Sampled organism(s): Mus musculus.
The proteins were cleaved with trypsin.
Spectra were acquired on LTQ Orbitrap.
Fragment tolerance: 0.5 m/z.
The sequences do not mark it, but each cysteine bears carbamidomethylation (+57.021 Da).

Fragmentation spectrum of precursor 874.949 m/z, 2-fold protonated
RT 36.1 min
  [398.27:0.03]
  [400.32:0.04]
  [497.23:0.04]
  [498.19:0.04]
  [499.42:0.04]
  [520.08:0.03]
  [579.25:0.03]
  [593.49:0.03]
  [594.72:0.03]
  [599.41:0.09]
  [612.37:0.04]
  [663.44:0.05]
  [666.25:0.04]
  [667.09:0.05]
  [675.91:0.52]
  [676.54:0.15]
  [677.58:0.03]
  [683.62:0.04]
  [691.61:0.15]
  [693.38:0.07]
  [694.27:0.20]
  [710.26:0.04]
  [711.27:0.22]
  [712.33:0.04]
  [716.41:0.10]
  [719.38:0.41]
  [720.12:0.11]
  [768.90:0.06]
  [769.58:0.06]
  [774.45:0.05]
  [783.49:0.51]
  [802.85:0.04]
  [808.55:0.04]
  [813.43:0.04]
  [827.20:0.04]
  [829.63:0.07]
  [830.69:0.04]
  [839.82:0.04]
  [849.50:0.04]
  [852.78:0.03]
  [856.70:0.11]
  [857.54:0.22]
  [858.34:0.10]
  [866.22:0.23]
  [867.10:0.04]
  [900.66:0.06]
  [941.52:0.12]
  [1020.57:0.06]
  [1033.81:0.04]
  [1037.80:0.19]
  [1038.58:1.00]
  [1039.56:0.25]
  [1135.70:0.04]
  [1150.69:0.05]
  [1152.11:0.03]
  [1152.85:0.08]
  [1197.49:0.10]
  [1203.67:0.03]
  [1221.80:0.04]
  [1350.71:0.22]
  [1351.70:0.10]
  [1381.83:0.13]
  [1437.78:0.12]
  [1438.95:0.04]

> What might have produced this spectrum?
VLVSPTNPPGATSSCQK[+6.0201]
How sure: 99%

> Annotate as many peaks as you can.
675.91 = y13^2; 683.62 = a7; 693.38 = b7-18; 716.41 = y6; 719.38 = y14^2; 768.90 = y15^2; 808.55 = b8; 866.22 = precursor-18^2; 941.52 = y9; 1020.57 = y10-18; 1038.58 = y10; 1039.56 = y10+i; 1203.67 = b13-18; 1221.80 = b13; 1350.71 = y13; 1351.70 = y13+i; 1437.78 = y14; 1438.95 = y14+i

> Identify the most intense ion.
The signal at m/z 1038.58 corresponds to y10, namely the last 10 residues (PPGATSSCQK), charge 1+.

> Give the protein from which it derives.
General vesicular transport factor p115 (Uso1, Q9Z1Z0), residues 289 to 305.

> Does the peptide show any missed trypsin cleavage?
It has none.

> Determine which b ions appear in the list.
b8 and b13.